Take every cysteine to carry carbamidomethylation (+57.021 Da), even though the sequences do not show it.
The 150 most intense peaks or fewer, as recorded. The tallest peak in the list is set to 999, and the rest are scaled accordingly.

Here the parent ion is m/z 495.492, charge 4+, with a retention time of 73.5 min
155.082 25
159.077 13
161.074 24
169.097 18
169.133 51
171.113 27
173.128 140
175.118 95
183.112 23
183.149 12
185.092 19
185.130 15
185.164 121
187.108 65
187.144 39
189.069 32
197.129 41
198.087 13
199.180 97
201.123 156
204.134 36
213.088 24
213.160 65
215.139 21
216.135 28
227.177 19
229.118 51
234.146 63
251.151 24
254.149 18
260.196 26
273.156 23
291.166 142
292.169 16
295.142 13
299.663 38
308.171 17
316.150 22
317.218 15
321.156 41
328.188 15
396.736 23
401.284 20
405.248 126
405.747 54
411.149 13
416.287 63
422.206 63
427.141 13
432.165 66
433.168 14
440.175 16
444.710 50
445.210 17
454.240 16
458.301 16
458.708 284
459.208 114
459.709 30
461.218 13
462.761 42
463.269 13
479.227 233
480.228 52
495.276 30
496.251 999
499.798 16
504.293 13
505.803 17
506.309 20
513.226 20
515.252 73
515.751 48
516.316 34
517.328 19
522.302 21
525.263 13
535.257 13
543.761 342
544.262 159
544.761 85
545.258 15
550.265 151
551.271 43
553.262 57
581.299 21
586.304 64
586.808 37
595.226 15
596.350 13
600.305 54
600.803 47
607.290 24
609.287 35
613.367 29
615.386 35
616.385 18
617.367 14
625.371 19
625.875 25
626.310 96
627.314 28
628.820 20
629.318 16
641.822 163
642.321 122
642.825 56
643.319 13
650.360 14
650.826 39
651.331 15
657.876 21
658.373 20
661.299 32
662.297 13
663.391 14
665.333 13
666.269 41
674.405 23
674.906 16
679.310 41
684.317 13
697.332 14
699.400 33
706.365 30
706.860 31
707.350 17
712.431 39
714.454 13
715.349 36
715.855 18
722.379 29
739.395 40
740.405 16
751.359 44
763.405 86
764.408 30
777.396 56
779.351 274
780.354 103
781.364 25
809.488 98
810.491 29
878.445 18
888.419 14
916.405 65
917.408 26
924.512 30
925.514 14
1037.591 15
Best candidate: RCDYALHLGLTEAGMGSK - almost certain
Elemental formula: C83H135N25O27S2
Calculated mass: 1977.9401 Da
Bond coverage: 14 of 17
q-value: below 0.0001
Fragment matches:
m/z 234.146: y2
m/z 291.166: y3
m/z 422.206: y4
m/z 479.227: y5
m/z 550.265: y6
m/z 679.310: y7
m/z 432.165: b3
m/z 595.226: b4
m/z 666.269: b5
m/z 779.351: b6
m/z 916.405: b7
m/z 458.708: b7^2
m/z 515.252: b8^2
m/z 543.761: b9^2
m/z 600.305: b10^2
m/z 650.826: b11^2
m/z 715.349: b12^2
m/z 216.135: y2-H2O
m/z 273.156: y3-H2O
m/z 461.218: y5-H2O
m/z 661.299: y7-H2O
m/z 641.822: b11-H2O^2
m/z 751.359: a6
m/z 888.419: a7
m/z 161.074: int(GM-CO)
m/z 171.113: int(LG)
m/z 185.130: int(AL)
m/z 187.144: int(LT-CO)
m/z 189.069: int(GM)
m/z 197.129: int(LT-H2O)
m/z 215.139: int(LT)
m/z 251.151: int(LH)
m/z 308.171: int(HLG)
m/z 292.169: y3 13C
m/z 433.168: b3 13C
m/z 459.208: b7^2 13C
m/z 459.709: b7^2 13C2
m/z 480.228: y5 13C
m/z 515.751: b8^2 13C
m/z 544.262: b9^2 13C
m/z 544.761: b9^2 13C2
m/z 545.258: b9^2 13C3
m/z 551.271: y6 13C
m/z 600.803: b10^2 13C
m/z 642.321: b11-H2O^2 13C
m/z 642.825: b11-H2O^2 13C2
m/z 651.331: b11^2 13C
m/z 662.297: y7-H2O 13C
m/z 715.855: b12^2 13C
m/z 780.354: b6 13C
m/z 781.364: b6 13C2
m/z 917.408: b7 13C
Further peaks fit a co-eluting peptide: APARPM[Oxidation]QVVDLLR, charge 3, m/z 494.61; its peaks: b2 169.097, y1 175.118, y3 401.284, y4 516.316, y5 615.386, y6 714.454

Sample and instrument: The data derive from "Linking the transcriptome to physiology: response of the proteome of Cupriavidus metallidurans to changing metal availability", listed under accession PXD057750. Derived from Cupriavidus metallidurans CH34. Experimental condition: medium: Tris-buffered mineral salt medium with sodium gluconate. The proteins underwent trypsin digestion. Instrument: Orbitrap Exploris 480, HCD.